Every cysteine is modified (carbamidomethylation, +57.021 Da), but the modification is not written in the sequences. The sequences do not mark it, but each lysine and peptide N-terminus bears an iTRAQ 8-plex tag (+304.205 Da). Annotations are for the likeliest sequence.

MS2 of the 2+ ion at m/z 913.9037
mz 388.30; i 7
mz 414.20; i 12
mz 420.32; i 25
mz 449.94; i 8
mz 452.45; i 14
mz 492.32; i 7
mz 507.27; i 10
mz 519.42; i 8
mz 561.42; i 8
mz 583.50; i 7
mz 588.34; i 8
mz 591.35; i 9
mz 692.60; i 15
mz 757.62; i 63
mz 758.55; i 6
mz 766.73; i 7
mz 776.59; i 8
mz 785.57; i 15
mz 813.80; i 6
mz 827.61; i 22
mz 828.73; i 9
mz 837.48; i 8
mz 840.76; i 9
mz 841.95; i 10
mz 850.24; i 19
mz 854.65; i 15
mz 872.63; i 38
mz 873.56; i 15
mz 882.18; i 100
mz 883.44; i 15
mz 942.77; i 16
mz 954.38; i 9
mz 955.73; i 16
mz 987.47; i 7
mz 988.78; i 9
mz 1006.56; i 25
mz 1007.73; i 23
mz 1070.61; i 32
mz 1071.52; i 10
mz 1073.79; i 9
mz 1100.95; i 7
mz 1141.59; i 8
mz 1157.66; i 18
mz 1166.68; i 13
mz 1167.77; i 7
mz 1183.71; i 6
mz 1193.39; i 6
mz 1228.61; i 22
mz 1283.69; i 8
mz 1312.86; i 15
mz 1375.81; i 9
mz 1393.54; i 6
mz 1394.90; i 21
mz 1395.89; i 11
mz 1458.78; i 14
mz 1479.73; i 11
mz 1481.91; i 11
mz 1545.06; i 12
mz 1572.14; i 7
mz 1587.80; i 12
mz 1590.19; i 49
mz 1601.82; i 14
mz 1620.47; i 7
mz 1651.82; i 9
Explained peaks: 452.45 b1, 757.62 y6, 758.55 y6 M+1, 840.76 b5, 872.63 y7, 873.56 y7 M+1, 955.73 b6, 987.47 y8, 1070.61 b7, 1071.52 b7 M+1, 1157.66 y10, 1228.61 y11, 1375.81 y12, 1393.54 b9
Interpretation: M(+15.99)M(+15.99)AGIDDCYTSAR 99%
Calculated monoisotopic mass: 1825.7952 Da | Matched intensity: 27% | Cleavages seen: 7 of 12 | Order taken from the database: G4-I5, C8-Y9, T10-R13

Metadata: The sample derives from Rattus rattus. The sample: material: INS-1E insulinoma cells; strain: INS-1E. Proteolysis: trypsin. The measurements used LTQ Orbitrap Velos as the mass spectrometer and CID for fragmentation. Fragment m/z values are accurate only to about 0.5.